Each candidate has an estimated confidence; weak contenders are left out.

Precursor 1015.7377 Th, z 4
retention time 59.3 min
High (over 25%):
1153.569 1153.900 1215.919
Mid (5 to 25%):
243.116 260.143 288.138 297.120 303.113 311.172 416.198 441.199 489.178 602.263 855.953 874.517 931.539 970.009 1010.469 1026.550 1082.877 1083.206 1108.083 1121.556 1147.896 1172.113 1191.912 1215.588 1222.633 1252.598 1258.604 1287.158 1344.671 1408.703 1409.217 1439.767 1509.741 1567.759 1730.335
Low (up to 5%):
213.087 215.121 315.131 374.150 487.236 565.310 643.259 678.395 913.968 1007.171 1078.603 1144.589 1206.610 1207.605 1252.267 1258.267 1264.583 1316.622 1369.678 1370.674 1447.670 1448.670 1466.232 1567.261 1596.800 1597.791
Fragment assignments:
* 565.310 = y4
* 678.395 = y5 +L
* 874.517 = y7 +PV
* 931.539 = y8 +G
* 1078.603 = y9 +F
* 1439.767 = y12 +PTY
* 855.953 = y14^2 +RD
* 970.009 = y16^2 +ID
* 1026.550 = y17^2 +L
* 1108.083 = y18^2 +Y
* 1172.113 = y20^2 +GA
* 1222.633 = y21^2 +T
* 1287.158 = y22^2 +E
* 1344.671 = y23^2 +D
* 1466.232 = y25^2 +DK
* 1509.741 = y26^2 +S
* 1567.261 = y27^2 +D
* 1082.877 = y28^3 +L
* 1153.569 = y30^3 +PD
* 1191.912 = y31^3 +D
* 1215.588 = y32^3 +A
* 288.138 = b2 +LC[Propionamide]
* 416.198 = b3 +Q
* 487.236 = b4 +A
* 602.263 = b5 +D
* 260.143 = a2
* 213.087 = internal DP
* 303.113 = internal C[Propionamide]Q
* 315.131 = internal QAD
* 374.150 = internal C[Propionamide]QA
* 441.199 = internal DPDL
* 489.178 = internal C[Propionamide]QAD
* 643.259 = internal PDLDSD
* 1083.206 = y28^3 iso1
* 1153.900 = y30^3 iso1
* 1215.919 = y32^3 iso1
* 1567.759 = y27^2 iso1
Likeliest peptide: LC[Propionamide]QADPDLDSDKDETGAYLIDRDPTYFGPVLNYLR
Certainty: 75%
Lower-ranked matches: other - 25%
Observed mass: 4058.922 Da

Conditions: The sample analysed here came from Homo sapiens. Recorded for this sample: strain: HEK-293T; material: cells; genotype: Flag-CDK4 overexpression; treatment: anti-Flag immunoprecipitation; time: 48 h after transfection; extract: Flag M2-agarose pull-down, SDS-PAGE. Protease for the digest: trypsin. These are HCD spectra acquired on Orbitrap Fusion Lumos.